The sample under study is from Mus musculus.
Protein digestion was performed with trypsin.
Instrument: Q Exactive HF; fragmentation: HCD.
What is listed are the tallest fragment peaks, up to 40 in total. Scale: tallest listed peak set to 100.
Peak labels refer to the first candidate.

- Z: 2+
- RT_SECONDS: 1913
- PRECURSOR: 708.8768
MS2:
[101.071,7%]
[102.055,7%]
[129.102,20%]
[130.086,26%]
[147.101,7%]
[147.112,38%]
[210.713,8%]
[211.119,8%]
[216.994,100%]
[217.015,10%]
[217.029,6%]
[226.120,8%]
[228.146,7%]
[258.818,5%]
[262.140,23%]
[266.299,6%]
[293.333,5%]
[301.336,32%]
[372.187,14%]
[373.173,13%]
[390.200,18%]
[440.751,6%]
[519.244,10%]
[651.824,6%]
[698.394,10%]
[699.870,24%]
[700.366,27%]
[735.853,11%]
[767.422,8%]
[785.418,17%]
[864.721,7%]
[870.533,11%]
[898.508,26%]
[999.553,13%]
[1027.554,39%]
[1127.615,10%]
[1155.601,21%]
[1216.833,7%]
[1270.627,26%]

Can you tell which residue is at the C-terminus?
Lysine (K)

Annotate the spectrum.
1027.55: b10+
147.11: y1+
700.37: precursor-NH3++
898.51: b9+
130.09: y1-NH3+
1270.63: b12+
699.87: precursor-H2O++
262.14: y2+
1155.60: b11+
129.10: y1-H2O+
390.20: y3+
785.42: b8+
372.19: y3-H2O+
373.17: y3-NH3+
999.55: a10+
1127.62: a11+
698.39: b7+
519.24: y4+
211.12: b2-NH3+
767.42: b8-H2O+
102.06: imm. E
228.15: b2+
101.07: imm. Q
440.75: b9-H2O++

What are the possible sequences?
ARLNATASLEQDK - 99%